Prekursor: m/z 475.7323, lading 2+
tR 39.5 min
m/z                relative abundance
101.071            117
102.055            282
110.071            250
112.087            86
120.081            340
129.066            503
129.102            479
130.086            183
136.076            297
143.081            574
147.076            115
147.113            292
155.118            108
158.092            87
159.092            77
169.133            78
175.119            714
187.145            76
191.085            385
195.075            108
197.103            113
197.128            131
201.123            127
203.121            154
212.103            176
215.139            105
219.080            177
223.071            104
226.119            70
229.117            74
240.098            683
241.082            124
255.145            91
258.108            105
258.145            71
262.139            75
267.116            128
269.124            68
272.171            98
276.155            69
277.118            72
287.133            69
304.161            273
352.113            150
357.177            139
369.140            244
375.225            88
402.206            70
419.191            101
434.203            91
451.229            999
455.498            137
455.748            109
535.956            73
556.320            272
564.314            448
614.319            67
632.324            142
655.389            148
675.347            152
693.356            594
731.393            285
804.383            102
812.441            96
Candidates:
  EQEIFER (fairly confident, 85%)
  EQELFER (doubtful, 15%)
The I/L forms fit the peaks equally well.
Calculated monoisotopic mass: 949.4505 Da
Intensity explained: 44%
Bond coverage: 5 of 6
Precursor neutral mass: 949.450 Da
Order not fixed by the main ion series: E1-Q2
Fragment ions (best match): 101.071 immonium Q, 102.055 a1, 112.087 immonium R-NH3, 120.081 immonium F, 158.092 y1-NH3, 175.119 y1, 240.098 b2-H2O, 241.082 b2-NH3, 258.108 b2, 277.118 internal FE, 287.133 y2-NH3, 304.161 y2, 369.140 b3-H2O, 402.206 y6-H2O²⁺, 434.203 y3-NH3, 451.229 y3, 564.314 y4, 675.347 y5-H2O, 693.356 y5, 804.383 y6-NH3

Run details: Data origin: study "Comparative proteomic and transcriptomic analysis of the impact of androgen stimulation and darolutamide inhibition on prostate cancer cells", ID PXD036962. In terms of species, the sample is from Homo sapiens. Sample details: strain: VCaP; material: prostate cancer cell line. Enzymatic digestion was performed using trypsin. The fragmentation method was HCD, and the measurements were made on Q Exactive Plus.